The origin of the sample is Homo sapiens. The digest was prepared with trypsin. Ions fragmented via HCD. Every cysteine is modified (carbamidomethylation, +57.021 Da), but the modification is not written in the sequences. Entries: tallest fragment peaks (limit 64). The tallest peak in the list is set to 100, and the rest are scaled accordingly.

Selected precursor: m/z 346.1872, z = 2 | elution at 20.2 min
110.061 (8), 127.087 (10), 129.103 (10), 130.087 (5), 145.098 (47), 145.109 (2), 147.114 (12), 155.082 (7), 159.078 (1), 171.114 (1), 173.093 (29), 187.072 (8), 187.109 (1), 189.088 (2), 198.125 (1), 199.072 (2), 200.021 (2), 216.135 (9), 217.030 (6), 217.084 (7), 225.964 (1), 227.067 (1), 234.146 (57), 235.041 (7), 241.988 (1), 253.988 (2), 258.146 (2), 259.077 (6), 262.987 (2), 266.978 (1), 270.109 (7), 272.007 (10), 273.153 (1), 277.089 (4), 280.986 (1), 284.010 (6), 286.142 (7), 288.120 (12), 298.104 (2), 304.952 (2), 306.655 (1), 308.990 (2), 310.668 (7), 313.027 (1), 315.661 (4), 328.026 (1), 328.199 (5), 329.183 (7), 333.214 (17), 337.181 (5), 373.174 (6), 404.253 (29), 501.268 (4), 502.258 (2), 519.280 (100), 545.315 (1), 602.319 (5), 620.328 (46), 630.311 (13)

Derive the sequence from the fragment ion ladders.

Given a precursor m/z of 346.1872 and a charge of 2+, the neutral mass equals 690.360 Da.

y series | from C-terminus | start H2O + H+ (19.018):
y1 147.114: +128.096 = K
y2 234.146: +87.032 = S
y3 333.214: +99.068 = V
y4 404.253: +71.039 = A
y5 519.280: +115.027 = D
y6 620.328: +101.048 = T
Between the last y ion and the whole peptide (MH+): 71.04 = A

b-ion ladder, read starting at the N-terminus, from a single proton (1.007):
b2 173.093: +172.086 = a gap that fits A + T (order open)
b3 288.120: +115.027 = D

matched_peptide = ATDAVSK; calculated_mass = 690.355 Da.

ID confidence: 0.99
Fragment ions: {"y1": 147.114, "y2": 234.146, "y3": 333.214, "y4": 404.253, "y5": 519.280, "y6": 620.328, "y6++": 310.668, "b2": 173.093, "b3": 288.120, "y1-H2O": 129.103, "y1-NH3": 130.087, "y2-H2O": 216.135, "y5-H2O": 501.268, "y5-NH3": 502.258, "y6-H2O": 602.319, "b2-H2O": 155.082, "b3-H2O": 270.109, "a2": 145.098, "precursor-H2O++": 337.181, "int DA-CO": 159.078, "int AV": 171.114, "int DA": 187.072, "int VS": 187.109, "int TD-CO": 189.088, "int TD-H2O": 199.072, "int TD": 217.084, "int AVS": 258.146, "int DAV": 286.142, "int DAVS": 373.174}